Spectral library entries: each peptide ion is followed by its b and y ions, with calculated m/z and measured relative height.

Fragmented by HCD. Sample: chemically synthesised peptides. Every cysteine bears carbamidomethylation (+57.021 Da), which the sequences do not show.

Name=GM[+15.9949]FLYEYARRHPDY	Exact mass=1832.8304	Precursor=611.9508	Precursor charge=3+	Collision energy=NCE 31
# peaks
815.394 , 999 y12^2+
685.318 , 410 y10^2+
741.860 , 390 y11^2+
205.064 , 280 b2
603.786 , 120 y9^2+
352.133 , 110 b3
539.265 , 60 y8^2+
182.081 , 40 y1
394.161 , 40 y3
457.733 , 10 y7^2+
652.316 , 10 b10^2+
//

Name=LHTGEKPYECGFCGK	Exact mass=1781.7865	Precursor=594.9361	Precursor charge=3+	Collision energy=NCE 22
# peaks
766.829 , 999 y13^2+
251.150 , 488 b2
716.305 , 163 y12^2+
352.198 , 70 b3
559.226 , 46 y9^2+
623.273 , 23 y10^2+
728.285 , 23 y6
1117.444 , 23 y9
//

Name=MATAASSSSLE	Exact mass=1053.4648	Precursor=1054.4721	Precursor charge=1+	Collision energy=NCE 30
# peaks
446.207 , 999 b5
375.170 , 736 b4
304.133 , 589 b3
533.239 , 505 b6
620.271 , 368 b7
261.145 , 305 y2
203.085 , 252 b2
609.273 , 242 y6
348.177 , 189 y3
//

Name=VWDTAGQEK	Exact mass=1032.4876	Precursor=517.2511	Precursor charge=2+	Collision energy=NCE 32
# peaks
748.347 , 999 y7
934.427 , 300 y8
633.320 , 260 y6
286.155 , 170 b2
461.235 , 140 y4
532.273 , 130 y5
401.182 , 40 b3
147.113 , 30 y1
276.155 , 30 y2
404.214 , 20 y3
467.717 , 20 y8^2+
//

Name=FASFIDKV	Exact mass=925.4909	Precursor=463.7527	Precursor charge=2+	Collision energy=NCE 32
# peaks
219.113 , 999 b2
708.393 , 829 y6
246.181 , 819 y2
361.208 , 809 y3
474.292 , 500 y4
779.430 , 400 y7
306.145 , 320 b3
621.361 , 240 y5
118.086 , 100 y1
311.184 , 40 y5^2+
405.213 , 20 b7^2+
453.213 , 20 b4
//

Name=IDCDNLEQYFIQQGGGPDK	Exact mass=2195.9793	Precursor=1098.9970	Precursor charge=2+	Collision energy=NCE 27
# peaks
1046.526 , 999 y10
1466.691 , 909 y13
1209.590 , 779 y11
899.458 , 659 y9
1337.648 , 619 y12
530.257 , 609 y6
786.374 , 559 y8
618.219 , 360 b5
731.303 , 320 b6
658.315 , 290 y7
416.214 , 220 y4
1579.775 , 220 y14
1298.536 , 200 b10
988.404 , 170 b8
1151.467 , 160 b9
389.149 , 120 b3
473.235 , 100 y5
359.193 , 80 y3
504.176 , 70 b4
1808.845 , 70 y16
//